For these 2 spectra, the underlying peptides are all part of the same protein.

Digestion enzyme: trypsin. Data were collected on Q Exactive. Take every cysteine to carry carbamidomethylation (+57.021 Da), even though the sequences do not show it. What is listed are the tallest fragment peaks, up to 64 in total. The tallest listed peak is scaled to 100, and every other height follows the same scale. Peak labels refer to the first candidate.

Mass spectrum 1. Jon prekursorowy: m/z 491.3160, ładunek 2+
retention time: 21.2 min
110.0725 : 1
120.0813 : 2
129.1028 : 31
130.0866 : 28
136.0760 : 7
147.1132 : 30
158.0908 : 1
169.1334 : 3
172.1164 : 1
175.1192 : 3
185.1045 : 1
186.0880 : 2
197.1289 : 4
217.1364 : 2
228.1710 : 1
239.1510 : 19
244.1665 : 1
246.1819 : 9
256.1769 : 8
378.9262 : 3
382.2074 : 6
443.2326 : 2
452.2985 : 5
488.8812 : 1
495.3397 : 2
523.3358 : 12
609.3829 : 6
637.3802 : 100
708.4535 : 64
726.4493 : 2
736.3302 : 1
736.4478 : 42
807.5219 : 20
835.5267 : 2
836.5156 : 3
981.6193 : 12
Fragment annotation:
147.1132  y1 +K
246.1819  y2 +V
726.4493  y7
256.1769  b2 +VR
452.2985  b4 +PV
523.3358  b5 +A
637.3802  b6 +N
736.4478  b7 +V
129.1028  y1-H2O
130.0866  y1-NH3
228.1710  y2-H2O
239.1510  b2-NH3
495.3397  a5
609.3829  a6
708.4535  a7
981.6193  precursor
158.0908  internal AN-CO
169.1334  internal PV-CO
186.0880  internal AN
197.1289  internal PV
382.2074  internal PVAN
Proposed sequence: VRPVANVVK (near certain)

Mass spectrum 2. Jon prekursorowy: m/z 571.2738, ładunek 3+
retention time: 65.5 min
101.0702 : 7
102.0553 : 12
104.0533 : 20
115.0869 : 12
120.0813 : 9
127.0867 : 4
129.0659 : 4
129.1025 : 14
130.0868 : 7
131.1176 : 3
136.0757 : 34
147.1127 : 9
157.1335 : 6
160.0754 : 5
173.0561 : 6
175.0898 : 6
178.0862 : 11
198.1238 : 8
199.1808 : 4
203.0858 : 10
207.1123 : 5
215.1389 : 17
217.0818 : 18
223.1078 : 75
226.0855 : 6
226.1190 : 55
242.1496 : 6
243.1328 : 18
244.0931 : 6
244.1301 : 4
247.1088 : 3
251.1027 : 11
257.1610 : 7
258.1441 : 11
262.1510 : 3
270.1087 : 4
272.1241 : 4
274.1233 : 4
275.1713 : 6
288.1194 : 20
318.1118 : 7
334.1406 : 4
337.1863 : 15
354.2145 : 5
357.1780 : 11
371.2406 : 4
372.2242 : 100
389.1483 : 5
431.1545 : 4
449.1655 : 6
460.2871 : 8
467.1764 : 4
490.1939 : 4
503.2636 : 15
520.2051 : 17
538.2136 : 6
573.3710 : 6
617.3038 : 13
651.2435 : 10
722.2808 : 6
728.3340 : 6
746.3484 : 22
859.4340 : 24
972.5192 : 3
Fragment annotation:
147.1127  y1 +K
275.1713  y2 +Q
372.2242  y3 +P
503.2636  y4 +M
617.3038  y5 +N
746.3484  y6 +E
859.4340  y7 +L
972.5192  y8 +I
251.1027  b2 +SY
467.1764  b4 +TD
538.2136  b5 +A
129.1025  y1-H2O
130.0868  y1-NH3
257.1610  y2-H2O
258.1441  y2-NH3
354.2145  y3-H2O
728.3340  y6-H2O
334.1406  b3-H2O
449.1655  b4-H2O
520.2051  b5-H2O
651.2435  b6-H2O
722.2808  b7-H2O
223.1078  a2
175.0898  internal AM-CO
198.1238  internal PQ-CO
203.0858  internal AM
215.1389  internal LE-CO
217.0818  internal TD
226.1190  internal PQ
243.1328  internal LE
244.0931  internal EN
270.1087  internal TDA-H2O
274.1233  internal AMA
288.1194  internal TDA
318.1118  internal DAM
357.1780  internal LEN
389.1483  internal DAMA
101.0702  imm. Q
102.0553  imm. E
104.0533  imm. M
136.0757  imm. Y
Proposed sequence: SYTDAMAILENMPQK (near certain)

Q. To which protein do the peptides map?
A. Large ribosomal subunit protein uL22 (rplV, A0A0B7H2S4, Treponema phagedenis).

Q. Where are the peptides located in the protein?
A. VRPVANVVK (21-29), SYTDAMAILENMPQK (32-46).

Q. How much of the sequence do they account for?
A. 24 out of 118 residues (20%).